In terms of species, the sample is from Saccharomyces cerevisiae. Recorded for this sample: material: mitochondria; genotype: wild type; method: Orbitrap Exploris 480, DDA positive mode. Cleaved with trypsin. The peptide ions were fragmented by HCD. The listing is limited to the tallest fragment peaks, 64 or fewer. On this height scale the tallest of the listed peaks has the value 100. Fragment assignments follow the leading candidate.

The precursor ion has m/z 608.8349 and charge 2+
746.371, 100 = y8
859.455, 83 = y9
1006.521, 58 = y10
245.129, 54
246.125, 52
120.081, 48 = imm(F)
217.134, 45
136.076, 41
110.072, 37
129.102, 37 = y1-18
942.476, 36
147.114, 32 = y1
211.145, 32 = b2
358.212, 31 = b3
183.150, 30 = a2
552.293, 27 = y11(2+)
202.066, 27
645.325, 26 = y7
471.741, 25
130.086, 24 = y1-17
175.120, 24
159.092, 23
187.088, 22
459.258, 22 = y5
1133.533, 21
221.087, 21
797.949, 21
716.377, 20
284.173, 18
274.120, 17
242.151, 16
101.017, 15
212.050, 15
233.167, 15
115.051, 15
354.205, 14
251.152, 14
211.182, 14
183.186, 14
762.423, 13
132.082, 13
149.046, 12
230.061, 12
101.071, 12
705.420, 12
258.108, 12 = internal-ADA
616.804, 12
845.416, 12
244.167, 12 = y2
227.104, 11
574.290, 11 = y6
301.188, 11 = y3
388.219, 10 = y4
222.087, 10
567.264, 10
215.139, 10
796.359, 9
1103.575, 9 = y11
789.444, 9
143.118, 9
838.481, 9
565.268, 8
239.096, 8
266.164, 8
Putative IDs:
1. LPFITADASGPK - 0.99
PTMs: none; Formula: C56H89N13O17; Calculated mass: 1215.6499 Da; Backbone bonds with an ion: 11 of 11; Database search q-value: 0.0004; Protein's organism: Saccharomyces cerevisiae; Precursor neutral mass: 1215.655 Da